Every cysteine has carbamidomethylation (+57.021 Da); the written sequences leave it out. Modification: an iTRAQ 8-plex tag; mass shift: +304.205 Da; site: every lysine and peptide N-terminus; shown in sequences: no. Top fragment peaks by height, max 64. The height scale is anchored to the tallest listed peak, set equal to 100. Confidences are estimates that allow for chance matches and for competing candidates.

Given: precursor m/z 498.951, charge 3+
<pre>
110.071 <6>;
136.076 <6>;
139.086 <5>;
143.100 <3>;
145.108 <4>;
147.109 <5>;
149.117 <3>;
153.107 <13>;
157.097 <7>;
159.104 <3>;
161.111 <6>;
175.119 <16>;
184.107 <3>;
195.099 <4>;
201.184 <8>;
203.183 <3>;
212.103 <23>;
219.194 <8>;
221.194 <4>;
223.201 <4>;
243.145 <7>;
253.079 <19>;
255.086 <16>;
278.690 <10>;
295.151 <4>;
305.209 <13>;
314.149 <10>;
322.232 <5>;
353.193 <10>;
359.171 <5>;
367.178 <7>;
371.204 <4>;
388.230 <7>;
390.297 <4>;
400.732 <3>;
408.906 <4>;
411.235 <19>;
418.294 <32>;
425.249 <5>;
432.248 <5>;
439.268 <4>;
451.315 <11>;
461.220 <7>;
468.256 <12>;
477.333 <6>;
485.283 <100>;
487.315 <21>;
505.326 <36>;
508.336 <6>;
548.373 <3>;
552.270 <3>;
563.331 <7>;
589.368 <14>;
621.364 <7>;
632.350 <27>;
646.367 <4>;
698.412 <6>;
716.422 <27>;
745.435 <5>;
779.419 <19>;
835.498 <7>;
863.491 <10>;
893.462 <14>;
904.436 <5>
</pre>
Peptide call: LSPNFFPNVR (0.99)
Modified residues: only the fixed ones
Formula: C63[13C]7H107N18[15N]O17
Taxon: Phaeodactylum tricornutum
Observed mass: 1493.831 Da
Order taken from the database: N8-V9
Fragment matches:
m/z 175.12: y1
m/z 388.23: y3
m/z 485.28: y4
m/z 243.15: y4 2+
m/z 632.35: y5
m/z 779.42: y6
m/z 893.46: y7
m/z 418.29: b1
m/z 505.33: b2
m/z 716.42: b4
m/z 863.49: b5
m/z 371.20: y3-NH3
m/z 468.26: y4-NH3
m/z 487.32: b2-H2O
m/z 698.41: b4-H2O
m/z 390.30: a1
m/z 477.33: a2
m/z 835.50: a5
m/z 184.11: internal-PN-CO
m/z 212.10: internal-PN
m/z 359.17: internal-PNF

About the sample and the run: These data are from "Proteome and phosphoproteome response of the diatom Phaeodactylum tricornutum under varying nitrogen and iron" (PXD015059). Biological source: Phaeodactylum tricornutum. Sample conditions: material: cells. The proteins underwent trypsin digestion. The instrument in this experiment was LTQ Orbitrap Velos.